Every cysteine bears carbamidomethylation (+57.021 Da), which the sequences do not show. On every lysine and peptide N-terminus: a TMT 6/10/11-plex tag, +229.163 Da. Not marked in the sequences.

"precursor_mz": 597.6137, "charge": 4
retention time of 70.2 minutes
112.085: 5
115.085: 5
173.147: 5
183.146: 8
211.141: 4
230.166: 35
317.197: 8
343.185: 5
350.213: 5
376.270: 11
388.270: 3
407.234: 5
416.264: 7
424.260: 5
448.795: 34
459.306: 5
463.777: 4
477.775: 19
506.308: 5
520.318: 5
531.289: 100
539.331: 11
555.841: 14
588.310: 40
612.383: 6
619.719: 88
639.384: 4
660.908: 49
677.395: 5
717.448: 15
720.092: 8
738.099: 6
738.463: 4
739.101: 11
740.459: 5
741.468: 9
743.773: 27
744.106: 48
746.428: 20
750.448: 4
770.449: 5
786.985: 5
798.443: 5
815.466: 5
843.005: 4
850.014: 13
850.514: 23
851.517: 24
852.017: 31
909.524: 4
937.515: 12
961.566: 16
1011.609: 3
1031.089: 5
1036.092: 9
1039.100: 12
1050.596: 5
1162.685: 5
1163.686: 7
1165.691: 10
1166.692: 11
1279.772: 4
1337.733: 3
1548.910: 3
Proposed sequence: SVDGPIRLPIVDKYK
Estimated probability: 0.99
Chemical formula: C102[13C]12H190N23[15N]3O28 | Explained intensity: 60% | Bond coverage: 13 of 14 | Protein match: Eukaryotic peptide chain release factor GTP-binding subunit ERF3A (Gspt1, Q8R050) | Location: 434-448 | Species: Mus musculus | Measured neutral mass: 2386.426 Da
Ions assigned: 112.085 (immonium R-NH3) | 183.146 (internal PI-CO) | 211.141 (internal PI) | 230.166 (intact tag) | 317.197 (b1) | 376.270 (y1) | 388.270 (a2) | 416.264 (b2) | 424.260 (internal GPIR) | 448.795 (y3++) | 477.775 (b7++) | 506.308 (y4++) | 531.289 (b3) | 539.331 (y2) | 555.841 (y5++) | 588.310 (b4) | 612.383 (y6++) | 619.719 (y12+++) | 639.384 (b10++) | 660.908 (y7++) | 717.448 (y8++) | 746.428 (b12++) | 770.449 (a6) | 786.985 (y9-NH3++) | 798.443 (b6) | 937.515 (b7-NH3) | 1011.609 (y4) | 1050.596 (b8-NH3)

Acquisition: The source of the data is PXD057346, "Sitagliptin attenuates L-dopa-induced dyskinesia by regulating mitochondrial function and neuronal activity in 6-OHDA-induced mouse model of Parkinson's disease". Biological source: Mus musculus. Conditions of this sample: run type: fraction series; material: striatum; mixed conditions: vehicle + L-dopa and sitagliptin + L-dopa; fraction: fraction 05. Proteins were digested with trypsin. Tandem mass spectra were obtained on Orbitrap Exploris 240 by means of HCD fragmentation.